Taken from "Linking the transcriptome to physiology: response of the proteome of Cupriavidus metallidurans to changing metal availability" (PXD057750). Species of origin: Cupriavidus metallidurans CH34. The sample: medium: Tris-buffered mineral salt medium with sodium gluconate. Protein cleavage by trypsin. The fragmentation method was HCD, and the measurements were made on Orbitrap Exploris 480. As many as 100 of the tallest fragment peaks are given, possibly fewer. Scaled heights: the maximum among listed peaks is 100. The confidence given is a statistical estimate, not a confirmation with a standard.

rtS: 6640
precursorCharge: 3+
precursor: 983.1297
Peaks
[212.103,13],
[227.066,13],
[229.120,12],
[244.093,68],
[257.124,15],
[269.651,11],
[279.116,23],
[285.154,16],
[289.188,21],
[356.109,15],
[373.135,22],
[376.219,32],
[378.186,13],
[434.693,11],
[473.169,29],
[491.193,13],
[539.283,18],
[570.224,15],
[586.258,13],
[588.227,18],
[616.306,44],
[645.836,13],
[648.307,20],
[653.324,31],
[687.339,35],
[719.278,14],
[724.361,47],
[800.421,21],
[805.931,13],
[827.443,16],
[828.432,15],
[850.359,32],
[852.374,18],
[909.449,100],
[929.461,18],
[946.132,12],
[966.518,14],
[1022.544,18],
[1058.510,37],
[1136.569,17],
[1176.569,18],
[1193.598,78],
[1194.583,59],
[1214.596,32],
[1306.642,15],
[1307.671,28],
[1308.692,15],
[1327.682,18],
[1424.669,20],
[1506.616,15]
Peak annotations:
y3	289.188
y4	376.219
y5	539.283
y6	653.324
y7	724.361
y9	909.449
y11	1136.569
y12	1193.598
b2	244.093
b3	373.135
b6	588.227
b8	850.359
y12-NH3	1176.569
b2-NH3	227.066
b3-NH3	356.109
b6-H2O	570.224
GQA internal	257.124
IGN internal	285.154
Rank 1: DQESGAYVNMTSTSGLIGNLGQANYSAAK
ID confidence: fairly confident, 90%
PTMs: none
Theoretical neutral mass: 2946.3665 Da
Mass error: +0.3 ppm
Backbone bonds with an ion: 12 of 28
Taxon: Cupriavidus metallidurans
Residues the ladder does not order: D1-Q2, S4-A6, Y7-V8, N9-I17, N19-L20, G21-Q22, A27-K29